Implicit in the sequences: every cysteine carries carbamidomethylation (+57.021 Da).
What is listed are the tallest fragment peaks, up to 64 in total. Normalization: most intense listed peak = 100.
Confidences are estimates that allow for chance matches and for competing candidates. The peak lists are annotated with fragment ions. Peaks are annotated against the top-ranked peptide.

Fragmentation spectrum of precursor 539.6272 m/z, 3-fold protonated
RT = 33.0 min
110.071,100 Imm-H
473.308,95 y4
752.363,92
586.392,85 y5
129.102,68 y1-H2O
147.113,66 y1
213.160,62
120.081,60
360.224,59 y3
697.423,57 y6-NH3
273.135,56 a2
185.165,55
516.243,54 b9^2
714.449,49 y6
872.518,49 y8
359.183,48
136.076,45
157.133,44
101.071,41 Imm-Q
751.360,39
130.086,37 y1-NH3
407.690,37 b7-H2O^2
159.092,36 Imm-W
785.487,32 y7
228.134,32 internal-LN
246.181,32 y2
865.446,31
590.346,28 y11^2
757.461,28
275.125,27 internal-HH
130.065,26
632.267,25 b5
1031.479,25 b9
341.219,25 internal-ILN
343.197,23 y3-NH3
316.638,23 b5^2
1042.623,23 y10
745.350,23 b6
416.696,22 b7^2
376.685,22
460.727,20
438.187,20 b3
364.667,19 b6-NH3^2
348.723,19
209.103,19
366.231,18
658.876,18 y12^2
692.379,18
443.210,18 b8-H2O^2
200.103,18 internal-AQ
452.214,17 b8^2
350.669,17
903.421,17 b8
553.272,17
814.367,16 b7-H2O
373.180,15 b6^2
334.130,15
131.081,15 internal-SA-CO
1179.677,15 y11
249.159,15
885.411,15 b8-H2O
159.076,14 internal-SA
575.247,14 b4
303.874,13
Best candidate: NWHHGLSAQILNVK - 0.99
PTMs: none | Chemical formula: C73H113N23O19 | Share of listed intensity explained: 67% | Protein's organism: Homo sapiens | Residues whose order the peaks leave open: N1-W2

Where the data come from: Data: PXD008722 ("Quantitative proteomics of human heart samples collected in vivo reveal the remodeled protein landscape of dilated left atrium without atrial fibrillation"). Taxonomy: Homo sapiens. Conditions of this sample: material: right atrium biopsy; clinical group: mitral valve regurgitation; fraction: 5. The digesting enzyme was trypsin. Acquisition: HCD on Q Exactive.